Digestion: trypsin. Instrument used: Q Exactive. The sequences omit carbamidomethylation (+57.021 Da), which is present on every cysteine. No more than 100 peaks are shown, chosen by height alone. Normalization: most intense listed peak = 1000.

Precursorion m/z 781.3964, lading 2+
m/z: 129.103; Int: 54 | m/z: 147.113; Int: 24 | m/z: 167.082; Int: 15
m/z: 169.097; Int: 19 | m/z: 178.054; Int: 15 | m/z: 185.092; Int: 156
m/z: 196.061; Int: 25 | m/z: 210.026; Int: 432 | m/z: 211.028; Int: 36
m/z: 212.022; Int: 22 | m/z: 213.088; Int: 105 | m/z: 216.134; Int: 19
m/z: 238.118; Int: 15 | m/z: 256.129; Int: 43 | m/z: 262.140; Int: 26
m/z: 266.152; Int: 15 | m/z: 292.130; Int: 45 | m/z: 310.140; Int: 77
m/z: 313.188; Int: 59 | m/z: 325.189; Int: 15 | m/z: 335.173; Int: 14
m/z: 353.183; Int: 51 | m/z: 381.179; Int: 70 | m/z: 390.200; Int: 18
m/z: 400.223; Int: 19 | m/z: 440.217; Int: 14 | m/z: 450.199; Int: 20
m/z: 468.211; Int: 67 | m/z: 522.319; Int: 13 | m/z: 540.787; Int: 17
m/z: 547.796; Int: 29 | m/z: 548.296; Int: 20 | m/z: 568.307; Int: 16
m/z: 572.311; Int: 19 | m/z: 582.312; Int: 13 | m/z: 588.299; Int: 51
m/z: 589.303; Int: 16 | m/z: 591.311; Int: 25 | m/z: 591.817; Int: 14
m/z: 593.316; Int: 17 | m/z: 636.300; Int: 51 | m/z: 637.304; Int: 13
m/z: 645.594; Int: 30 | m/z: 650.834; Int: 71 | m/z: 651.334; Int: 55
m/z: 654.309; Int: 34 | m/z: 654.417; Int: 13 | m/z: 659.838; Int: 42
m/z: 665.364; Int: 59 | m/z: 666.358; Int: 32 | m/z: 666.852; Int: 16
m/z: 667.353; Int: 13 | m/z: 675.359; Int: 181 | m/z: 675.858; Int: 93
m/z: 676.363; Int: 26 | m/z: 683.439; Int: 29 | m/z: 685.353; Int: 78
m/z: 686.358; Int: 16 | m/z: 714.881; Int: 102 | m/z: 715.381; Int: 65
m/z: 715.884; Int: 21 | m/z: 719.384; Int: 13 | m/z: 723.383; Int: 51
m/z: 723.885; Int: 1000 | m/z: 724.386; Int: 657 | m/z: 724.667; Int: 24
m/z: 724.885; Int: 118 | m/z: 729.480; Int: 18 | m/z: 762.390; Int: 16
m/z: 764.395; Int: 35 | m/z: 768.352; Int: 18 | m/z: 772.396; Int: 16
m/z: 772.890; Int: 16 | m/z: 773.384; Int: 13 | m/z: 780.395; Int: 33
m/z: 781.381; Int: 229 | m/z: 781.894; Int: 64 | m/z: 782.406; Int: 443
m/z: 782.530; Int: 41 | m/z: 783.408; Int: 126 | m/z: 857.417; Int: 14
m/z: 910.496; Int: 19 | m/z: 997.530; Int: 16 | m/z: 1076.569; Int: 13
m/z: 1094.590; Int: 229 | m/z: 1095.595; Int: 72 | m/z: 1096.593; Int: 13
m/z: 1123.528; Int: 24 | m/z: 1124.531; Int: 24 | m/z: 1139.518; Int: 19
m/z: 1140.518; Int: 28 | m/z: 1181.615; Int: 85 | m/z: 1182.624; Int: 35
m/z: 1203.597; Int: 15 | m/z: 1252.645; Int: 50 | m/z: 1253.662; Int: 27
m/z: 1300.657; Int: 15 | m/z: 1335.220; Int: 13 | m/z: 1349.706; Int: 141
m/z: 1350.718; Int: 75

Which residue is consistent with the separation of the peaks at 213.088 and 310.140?
The gap amounts to 97.052; the matching residue is proline (P) at residue mass 97.053.

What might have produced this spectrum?
DPPASPSKPPPTGADK
How sure: confident, 99%
Lower-ranked matches: none in contention

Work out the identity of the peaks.
147.113 = y1, 262.140 = y2, 390.200 = y4, 588.299 = y6, 685.353 = y7, 910.496 = y9, 997.530 = y10, 1094.590 = y11, 547.796 = y11++, 1181.615 = y12, 591.311 = y12++, 1252.645 = y13, 1349.706 = y14, 675.359 = y14++, 723.885 = y15++, 213.088 = b2, 310.140 = b3, 381.179 = b4, 468.211 = b5, 1300.657 = b14, 650.834 = b14++, 129.103 = y1-H2O, 764.395 = y8-H2O, 1076.569 = y11-H2O, 582.312 = y12-H2O++, 666.358 = y14-H2O++, 714.881 = y15-H2O++, 292.130 = b3-H2O, 450.199 = b5-H2O, 762.390 = b8-H2O, 185.092 = a2, 353.183 = a4, 440.217 = a5, 772.396 = prec-H2O++, 169.097 = internal PA, 216.134 = internal SK, 238.118 = internal PAS-H2O, 256.129 = internal PAS, 266.152 = internal PPA, 313.188 = internal PSK, 400.223 = internal SPSK, 568.307 = internal PASPSK, 548.296 = y11++ M+1, 589.303 = y6 M+1, 591.817 = y12++ M+1, 651.334 = b14++ M+1, 675.858 = y14++ M+1, 676.363 = y14++ M+2, 686.358 = y7 M+1, 715.381 = y15-H2O++ M+1, 715.884 = y15-H2O++ M+2, 724.386 = y15++ M+1, 724.885 = y15++ M+2, 1095.595 = y11 M+1, 1096.593 = y11 M+2, 1182.624 = y12 M+1, 1350.718 = y14 M+1

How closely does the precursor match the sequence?
With a calculated m/z of 781.3965, the error comes to -0.1 ppm.

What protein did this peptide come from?
ATP synthase mitochondrial F1 complex assembly factor 1 (FUG_LOCUS472494, A0A2H3GNX0, Gibberella zeae), residues 121 to 136.

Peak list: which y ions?
y1, y2, y4, y6, y7, y9, y10, y11, y12, y13, y14 and y15.